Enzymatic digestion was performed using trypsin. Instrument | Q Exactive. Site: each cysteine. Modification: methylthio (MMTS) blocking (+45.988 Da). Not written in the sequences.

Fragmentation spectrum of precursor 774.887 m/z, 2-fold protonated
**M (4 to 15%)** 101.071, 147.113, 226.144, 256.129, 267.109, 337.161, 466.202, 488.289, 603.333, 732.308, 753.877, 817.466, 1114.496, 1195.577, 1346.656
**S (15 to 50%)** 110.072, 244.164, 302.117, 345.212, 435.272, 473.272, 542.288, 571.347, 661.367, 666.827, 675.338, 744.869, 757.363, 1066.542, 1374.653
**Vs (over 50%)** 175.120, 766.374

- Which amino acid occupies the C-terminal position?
  That is arginine (R).

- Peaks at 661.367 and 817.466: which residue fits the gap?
  The residue mass of arginine (R) is 156.101, which matches the gap of 156.099.

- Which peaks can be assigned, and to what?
  101.071: immonium Q; 110.072: immonium H; 175.120: y1; 267.109: int HE; 337.161: b3; 435.272: y3; 466.202: b4; 542.288: y8++; 661.367: y5; 666.827: y10-NH3++; 675.338: y10++; 732.308: b6; 766.374: precursor-NH3++; 817.466: y6; 1066.542: y8-NH3; 1114.496: b9; 1195.577: y9-NH3; 1346.656: a11; 1374.653: b11

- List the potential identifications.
  AQHEHERPEFIR - 0.99

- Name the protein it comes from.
  Cytochrome c oxidase subunit (COX6A1, A0A8V0ZC01), residues 33 to 44.

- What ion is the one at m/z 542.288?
  m/z 542.288 is identified as y8++, representing the last 8 residues (HERPEFIR), charge 2+.